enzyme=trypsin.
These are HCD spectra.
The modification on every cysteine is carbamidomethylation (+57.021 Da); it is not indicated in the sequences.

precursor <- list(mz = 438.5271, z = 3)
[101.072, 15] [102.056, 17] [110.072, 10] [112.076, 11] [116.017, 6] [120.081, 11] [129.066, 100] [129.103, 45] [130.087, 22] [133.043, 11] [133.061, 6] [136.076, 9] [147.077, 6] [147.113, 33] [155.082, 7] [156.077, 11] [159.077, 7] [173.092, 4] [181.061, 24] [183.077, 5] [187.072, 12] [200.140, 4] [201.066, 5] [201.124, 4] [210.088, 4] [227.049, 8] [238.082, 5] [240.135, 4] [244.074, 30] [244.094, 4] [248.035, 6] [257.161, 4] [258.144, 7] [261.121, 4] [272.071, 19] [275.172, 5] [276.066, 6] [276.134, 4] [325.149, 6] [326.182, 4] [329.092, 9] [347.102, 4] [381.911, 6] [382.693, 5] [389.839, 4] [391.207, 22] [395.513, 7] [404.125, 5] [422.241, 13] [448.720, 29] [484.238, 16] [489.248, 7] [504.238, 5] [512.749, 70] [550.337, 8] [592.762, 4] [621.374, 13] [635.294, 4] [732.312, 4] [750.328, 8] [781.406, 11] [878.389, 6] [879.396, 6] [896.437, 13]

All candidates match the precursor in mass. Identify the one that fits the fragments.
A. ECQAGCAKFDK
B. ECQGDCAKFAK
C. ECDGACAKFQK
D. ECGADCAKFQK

Candidate D: ECGADCAKFQK.

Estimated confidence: 99%
Labelled peaks: y1 147.11, y2 275.17, y3 422.24, y4 550.34, y5 621.37, y6 781.41, y6^2+ 391.21, y7 896.44, y7^2+ 448.72, y8^2+ 484.24, y9^2+ 512.75, y10^2+ 592.76, y10^3+ 395.51, b3 347.10, y1-H2O 129.10, y1-NH3 130.09, y2-H2O 257.16, y2-NH3 258.14, y6-NH3^2+ 382.69, y9-NH3^2+ 504.24, b2-H2O 272.07, b3-H2O 329.09, a1 102.06, int(GA) 129.07, int(AD-CO) 159.08, int(AD) 187.07, int(AK) 200.14, int(GAD) 244.09, int(DC) 276.07, int(FQ) 276.13, int(CGAD) 404.13, Imm-Q 101.07, Imm-F 120.08, Imm-C(cam) 133.04